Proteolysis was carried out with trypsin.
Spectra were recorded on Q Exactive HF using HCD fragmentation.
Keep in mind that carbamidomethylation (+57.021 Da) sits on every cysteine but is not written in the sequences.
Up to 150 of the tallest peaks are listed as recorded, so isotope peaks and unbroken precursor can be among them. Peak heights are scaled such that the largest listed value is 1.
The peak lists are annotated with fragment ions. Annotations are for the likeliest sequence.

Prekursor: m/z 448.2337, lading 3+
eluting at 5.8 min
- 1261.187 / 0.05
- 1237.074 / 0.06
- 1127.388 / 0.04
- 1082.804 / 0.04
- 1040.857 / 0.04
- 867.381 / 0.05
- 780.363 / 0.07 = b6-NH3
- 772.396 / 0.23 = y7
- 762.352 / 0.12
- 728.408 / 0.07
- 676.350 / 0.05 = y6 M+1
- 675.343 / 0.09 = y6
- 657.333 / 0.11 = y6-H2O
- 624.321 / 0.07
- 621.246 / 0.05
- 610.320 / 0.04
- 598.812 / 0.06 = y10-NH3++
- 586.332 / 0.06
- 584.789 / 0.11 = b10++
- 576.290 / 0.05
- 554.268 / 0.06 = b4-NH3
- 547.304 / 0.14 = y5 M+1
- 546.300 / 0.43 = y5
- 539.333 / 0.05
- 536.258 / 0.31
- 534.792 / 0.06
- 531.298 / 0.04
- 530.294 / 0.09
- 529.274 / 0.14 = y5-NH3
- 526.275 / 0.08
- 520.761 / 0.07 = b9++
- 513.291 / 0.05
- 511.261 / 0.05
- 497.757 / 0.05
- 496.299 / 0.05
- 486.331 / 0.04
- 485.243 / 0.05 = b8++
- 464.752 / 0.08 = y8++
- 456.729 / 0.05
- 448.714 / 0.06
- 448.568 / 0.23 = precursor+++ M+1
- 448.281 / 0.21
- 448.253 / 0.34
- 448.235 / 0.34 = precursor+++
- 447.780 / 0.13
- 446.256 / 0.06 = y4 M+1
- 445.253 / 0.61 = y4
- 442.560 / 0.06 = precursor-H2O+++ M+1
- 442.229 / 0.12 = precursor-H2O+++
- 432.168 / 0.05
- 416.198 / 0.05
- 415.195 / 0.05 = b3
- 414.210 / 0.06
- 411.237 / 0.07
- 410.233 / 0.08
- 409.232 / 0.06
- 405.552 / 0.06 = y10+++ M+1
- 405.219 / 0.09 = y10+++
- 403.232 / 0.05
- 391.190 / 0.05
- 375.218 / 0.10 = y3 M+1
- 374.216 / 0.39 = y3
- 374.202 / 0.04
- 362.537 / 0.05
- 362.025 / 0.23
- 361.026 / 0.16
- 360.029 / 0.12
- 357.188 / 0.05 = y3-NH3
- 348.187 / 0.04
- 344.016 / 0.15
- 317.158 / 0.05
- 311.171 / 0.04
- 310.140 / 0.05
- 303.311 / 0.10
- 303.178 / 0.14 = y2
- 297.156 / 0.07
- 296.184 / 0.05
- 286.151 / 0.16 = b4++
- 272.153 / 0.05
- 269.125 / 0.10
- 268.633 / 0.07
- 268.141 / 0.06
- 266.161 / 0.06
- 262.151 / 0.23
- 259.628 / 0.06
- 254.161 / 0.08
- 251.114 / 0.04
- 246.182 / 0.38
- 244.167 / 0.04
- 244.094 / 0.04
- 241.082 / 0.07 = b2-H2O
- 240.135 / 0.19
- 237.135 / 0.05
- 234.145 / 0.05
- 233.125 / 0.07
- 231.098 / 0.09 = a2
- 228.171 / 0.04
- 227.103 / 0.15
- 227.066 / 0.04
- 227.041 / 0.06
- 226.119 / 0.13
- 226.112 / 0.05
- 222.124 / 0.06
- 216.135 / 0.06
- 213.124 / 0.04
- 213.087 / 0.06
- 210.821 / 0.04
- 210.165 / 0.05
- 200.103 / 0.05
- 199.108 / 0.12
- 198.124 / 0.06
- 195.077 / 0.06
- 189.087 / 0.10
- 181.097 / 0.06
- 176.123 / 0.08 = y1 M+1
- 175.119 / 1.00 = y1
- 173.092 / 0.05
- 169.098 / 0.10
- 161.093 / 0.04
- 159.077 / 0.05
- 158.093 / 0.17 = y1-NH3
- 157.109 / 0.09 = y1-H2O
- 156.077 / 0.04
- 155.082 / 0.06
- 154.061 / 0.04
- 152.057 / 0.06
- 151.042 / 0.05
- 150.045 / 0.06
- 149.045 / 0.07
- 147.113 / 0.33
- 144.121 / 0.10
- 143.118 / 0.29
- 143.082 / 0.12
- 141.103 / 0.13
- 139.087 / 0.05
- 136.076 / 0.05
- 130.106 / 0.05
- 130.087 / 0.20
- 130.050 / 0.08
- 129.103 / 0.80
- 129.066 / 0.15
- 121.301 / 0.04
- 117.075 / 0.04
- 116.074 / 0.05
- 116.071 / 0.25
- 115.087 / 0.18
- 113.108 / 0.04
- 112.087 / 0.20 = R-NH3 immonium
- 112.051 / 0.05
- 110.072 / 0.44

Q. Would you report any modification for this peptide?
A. Nope.

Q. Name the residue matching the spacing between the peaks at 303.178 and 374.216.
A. With a residue mass of 71.037, alanine (A) matches the gap of 71.038.

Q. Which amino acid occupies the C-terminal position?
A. Arginine, i.e. R.

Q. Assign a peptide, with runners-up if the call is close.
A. EERRPETAAQR
ID confidence: 99%